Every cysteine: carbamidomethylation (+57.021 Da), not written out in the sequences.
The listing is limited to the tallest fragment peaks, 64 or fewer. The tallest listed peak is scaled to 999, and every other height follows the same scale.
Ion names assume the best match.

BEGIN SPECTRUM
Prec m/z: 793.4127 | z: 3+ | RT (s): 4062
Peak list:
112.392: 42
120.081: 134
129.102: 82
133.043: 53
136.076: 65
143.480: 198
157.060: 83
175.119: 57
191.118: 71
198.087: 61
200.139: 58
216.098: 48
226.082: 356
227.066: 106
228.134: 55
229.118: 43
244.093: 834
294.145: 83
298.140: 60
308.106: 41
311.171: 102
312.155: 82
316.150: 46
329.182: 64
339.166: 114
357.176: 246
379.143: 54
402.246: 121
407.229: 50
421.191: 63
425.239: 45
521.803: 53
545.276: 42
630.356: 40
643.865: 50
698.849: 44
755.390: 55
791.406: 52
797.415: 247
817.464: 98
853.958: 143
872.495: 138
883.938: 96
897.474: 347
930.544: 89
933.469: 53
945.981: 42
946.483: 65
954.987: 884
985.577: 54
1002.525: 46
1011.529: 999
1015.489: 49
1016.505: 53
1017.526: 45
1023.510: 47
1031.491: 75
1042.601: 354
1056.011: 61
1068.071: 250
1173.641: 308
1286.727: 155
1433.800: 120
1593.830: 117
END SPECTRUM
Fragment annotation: 175.119 y1+ +R, 402.246 y3+ +NI, 630.356 y5+ +LD, 872.495 y7+ +NK, 985.577 y8+ +I, 1042.601 y9+ +G, 521.803 y9++, 1173.641 y10+ +M, 1286.727 y11+ +I, 643.865 y11++, 1433.800 y12+ +F, 1593.830 y13+ +C, 797.415 y13++, 853.958 y14++ +I, 897.474 y15++ +S, 954.987 y16++ +D, 1011.529 y17++ +L, 1068.071 y18++ +I, 244.093 b2+ +(+42.01)-SN, 357.176 b3+ +I, 945.981 y16-H2O++, 1002.525 y17-H2O++, 226.082 b2-H2O+, 227.066 b2-NH3+, 339.166 b3-H2O+, 216.098 a2+, 329.182 a3+, 200.139 internal NI-CO, 228.134 internal NI, 229.118 internal LD, 298.140 internal LDS-H2O, 308.106 internal CF, 316.150 internal LDS, 421.191 internal ICF, 120.081 immonium F, 133.043 immonium C(cam), 946.483 y16-H2O++ 13C
Peptide matches:
1) (+42.01)-SNILDSICFIMGINKLDNIR (probable, 85%)
Modifications: acetylation on the N-terminus; Calculated mass: 2377.2134 Da; Precursor mass error: +1.2 ppm; Intensity explained: 79%; Cleavages seen: 15 of 19; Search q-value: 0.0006; Protein: Mitotic chromosome and X-chromosome-associated protein mix-1 (mix-1, Q09591); Order taken from the database: S1-N2, N14-K15, L16-D17, N18-I19

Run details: Source organism: Caenorhabditis elegans. Sample details: treatment: BS3 cross-linking; dose: 0.5 mM BS3; extract: in-gel trypsin digest of cross-linked bands. Protease: trypsin. Instrument = Orbitrap Ascend.